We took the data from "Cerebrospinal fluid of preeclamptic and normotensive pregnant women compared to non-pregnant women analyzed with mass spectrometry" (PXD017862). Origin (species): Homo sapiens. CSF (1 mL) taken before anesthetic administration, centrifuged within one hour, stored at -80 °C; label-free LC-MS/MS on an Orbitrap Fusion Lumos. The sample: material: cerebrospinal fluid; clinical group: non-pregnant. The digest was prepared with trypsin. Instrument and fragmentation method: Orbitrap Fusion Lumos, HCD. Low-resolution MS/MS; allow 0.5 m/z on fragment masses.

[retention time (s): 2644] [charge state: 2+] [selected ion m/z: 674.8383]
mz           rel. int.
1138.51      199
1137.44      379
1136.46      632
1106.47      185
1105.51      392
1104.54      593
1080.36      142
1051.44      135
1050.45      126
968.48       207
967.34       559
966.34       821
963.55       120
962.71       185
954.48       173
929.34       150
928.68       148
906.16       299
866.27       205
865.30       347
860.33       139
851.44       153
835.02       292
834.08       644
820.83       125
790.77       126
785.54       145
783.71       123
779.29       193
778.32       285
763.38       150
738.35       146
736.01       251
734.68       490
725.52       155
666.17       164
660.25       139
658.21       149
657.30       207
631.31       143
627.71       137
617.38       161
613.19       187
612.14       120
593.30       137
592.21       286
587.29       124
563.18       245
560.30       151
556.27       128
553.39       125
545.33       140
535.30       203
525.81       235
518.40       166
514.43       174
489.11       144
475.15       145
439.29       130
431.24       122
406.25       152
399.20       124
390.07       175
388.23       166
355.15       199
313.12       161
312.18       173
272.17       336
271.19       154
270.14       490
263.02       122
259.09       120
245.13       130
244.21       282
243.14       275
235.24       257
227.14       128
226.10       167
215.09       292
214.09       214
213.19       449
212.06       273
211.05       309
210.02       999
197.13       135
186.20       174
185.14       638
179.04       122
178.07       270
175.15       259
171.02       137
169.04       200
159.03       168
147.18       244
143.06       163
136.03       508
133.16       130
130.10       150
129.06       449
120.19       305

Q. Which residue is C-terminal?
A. Arginine (R).

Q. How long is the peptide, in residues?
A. Residues: 13.

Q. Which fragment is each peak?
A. 159.03 [immonium W], 175.15 [y1], 185.14 [a2], 213.19 [b2], 270.14 [b3], 406.25 [y4], 535.30 [y5], 592.21 [y6], 593.30 [y6 isotope], 778.32 [y7], 865.30 [y8], 866.27 [y8 isotope], 966.34 [y9], 967.34 [y9 isotope], 1136.46 [y11], 1137.44 [y11 isotope]

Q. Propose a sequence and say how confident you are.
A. LVGITSWGEGCAR
Chance of being right: 99%
Lower-ranked matches: -

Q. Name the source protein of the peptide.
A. Plasma kallikrein (KLKB1, P03952), residues 592 to 604.

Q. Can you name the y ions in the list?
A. y1, y4, y5, y6, y7, y8, y9 and y11.

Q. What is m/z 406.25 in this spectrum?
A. Identity of m/z 406.25: y4 - the last 4 residues (GCAR), charge 1+.

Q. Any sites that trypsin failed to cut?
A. None were missed.